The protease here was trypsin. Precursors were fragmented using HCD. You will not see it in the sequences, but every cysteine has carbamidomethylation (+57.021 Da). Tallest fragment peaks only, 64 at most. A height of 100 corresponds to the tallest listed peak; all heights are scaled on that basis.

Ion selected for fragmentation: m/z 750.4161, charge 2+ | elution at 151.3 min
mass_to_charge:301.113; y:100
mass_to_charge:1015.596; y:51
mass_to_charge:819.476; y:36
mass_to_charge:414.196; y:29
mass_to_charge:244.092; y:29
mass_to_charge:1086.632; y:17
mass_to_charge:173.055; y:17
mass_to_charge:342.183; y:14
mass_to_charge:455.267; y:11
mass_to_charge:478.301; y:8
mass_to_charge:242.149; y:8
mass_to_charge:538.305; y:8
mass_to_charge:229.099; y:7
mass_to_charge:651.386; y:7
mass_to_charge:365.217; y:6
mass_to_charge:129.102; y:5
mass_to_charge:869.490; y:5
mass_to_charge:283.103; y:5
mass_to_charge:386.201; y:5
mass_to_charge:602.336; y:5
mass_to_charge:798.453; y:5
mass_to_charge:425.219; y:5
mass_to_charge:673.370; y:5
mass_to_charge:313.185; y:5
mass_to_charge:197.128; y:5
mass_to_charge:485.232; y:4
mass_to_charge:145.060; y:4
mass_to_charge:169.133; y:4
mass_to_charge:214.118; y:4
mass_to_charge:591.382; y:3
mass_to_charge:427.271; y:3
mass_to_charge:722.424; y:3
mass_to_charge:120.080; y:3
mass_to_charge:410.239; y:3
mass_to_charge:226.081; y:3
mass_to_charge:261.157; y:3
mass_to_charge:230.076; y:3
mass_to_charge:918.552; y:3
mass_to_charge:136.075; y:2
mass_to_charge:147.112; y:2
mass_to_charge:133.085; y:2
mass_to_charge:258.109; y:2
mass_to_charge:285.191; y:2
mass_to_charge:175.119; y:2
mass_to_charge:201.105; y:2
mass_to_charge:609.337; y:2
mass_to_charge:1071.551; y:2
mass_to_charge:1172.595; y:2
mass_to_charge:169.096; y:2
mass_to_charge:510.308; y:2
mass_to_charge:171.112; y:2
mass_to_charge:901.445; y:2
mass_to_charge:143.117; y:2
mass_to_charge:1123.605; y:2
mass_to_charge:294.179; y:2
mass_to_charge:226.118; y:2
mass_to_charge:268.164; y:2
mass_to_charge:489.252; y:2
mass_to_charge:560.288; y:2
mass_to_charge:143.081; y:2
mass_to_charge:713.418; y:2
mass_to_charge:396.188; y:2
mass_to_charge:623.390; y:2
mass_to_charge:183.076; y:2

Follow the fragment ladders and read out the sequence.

Since the precursor at m/z 750.4161 has charge 2+, its neutral mass is 1498.818 Da.

y series, read from the C-terminus, starting from water plus a proton (19.018):
y1 147.112: +128.094 = K
y3 365.217: +218.105 = maybe A + F; order not shown
y4 478.301: +113.084 = L/I
y5 591.382: +113.081 = L/I
y6 722.424: +131.042 = M
y7 819.476: +97.052 = P
y8 918.552: +99.076 = V
y9 1015.596: +97.044 = P
y10 1086.632: +71.036 = A
Going from the last y ion to the whole peptide (MH+): 413.19 = a gap that this step does not resolve

With a proton (1.007) as the starting point, the b ladder from the N-terminus reads:
b ion 173.055: +172.048 = maybe D + G; order not shown
b ion 244.092: +71.037 = A
b ion 301.113: +57.021 = G
b ion 414.196: +113.083 = L/I
b ion 485.232: +71.036 = A

These steps get as far as [172.048]AGLAPVPMLL[218.105]K, leaving the gaps open. L is written for L/I.

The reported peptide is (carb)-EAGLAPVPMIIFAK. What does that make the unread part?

172.048 Da is (carb)-E, whose residues add up to 172.048.
218.105 Da is FA, whose residues add up to 218.106.
Peptide mass: 1498.822 Da (calculated).

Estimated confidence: very high
Peak identities: immonium F 120.080, y1-H2O 129.102, GL-CO internal 143.117, a1 145.060, y1 147.112, AP internal 169.096, PV-CO internal 169.133, GL internal 171.112, b1 173.055, PV internal 197.128, PM-CO internal 201.105, b2-H2O 226.081, PM internal 229.099, AGL internal 242.149, b2 244.092, IF internal 261.157, APV internal 268.164, b3-H2O 283.103, PVP internal 294.179, b3 301.113, AGLA internal 313.185, PMI internal 342.183, y3 365.217, a4 386.201, b4-H2O 396.188, y7^2 410.239, b4 414.196, PVPM internal 425.219, PMII internal 455.267, y4 478.301, b5 485.232, PVPMI internal 538.305, y5 591.382, PMIIF internal 602.336, PVPMII internal 651.386, PMIIFA internal 673.370, y6 722.424, y7 819.476, y8 918.552, y9 1015.596, y10 1086.632